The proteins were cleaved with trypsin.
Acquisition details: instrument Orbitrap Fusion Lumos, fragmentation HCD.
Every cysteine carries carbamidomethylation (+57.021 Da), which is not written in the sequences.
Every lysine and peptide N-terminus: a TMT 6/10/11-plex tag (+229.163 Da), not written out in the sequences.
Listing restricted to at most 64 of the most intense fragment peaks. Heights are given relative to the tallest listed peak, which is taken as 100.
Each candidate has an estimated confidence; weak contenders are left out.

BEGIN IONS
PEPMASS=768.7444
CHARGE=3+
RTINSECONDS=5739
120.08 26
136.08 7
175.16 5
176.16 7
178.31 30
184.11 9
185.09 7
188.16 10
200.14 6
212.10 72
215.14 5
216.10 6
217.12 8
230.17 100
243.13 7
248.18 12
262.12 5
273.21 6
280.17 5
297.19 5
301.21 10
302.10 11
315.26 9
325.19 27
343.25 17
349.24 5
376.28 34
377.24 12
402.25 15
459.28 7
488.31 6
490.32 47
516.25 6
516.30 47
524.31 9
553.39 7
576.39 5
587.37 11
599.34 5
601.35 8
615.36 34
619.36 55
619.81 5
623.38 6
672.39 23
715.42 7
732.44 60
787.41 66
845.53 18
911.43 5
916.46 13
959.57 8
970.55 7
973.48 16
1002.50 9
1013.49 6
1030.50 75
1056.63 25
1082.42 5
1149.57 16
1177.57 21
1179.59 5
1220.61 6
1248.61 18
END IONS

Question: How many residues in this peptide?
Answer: It contains 18 residues.

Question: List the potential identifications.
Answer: ATNVGDEGGFAPNILENK
P(correct): 99%

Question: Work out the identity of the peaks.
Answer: 120.08 is immonium F, 184.11 is PN-CO internal, 212.10 is PN internal, 215.14 is LE-CO internal, 216.10 is TN internal, 230.17 is whole tag, 243.13 is LE internal, 262.12 is GGF internal, 273.21 is a1, 301.21 is b1, 302.10 is GDE internal, 325.19 is PNI internal, 376.28 is y1, 402.25 is b2, 488.31 is a3, 490.32 is y2, 516.30 is b3, 587.37 is a4, 601.35 is y3-H2O, 615.36 is b4, 619.36 is y3, 672.39 is b5, 715.42 is y4-NH3, 732.44 is y4, 787.41 is b6, 845.53 is y5, 916.46 is b7, 959.57 is y6, 973.48 is b8, 1002.50 is a9, 1030.50 is b9, 1056.63 is y7, 1149.57 is a10, 1177.57 is b10, 1220.61 is a11, 1248.61 is b11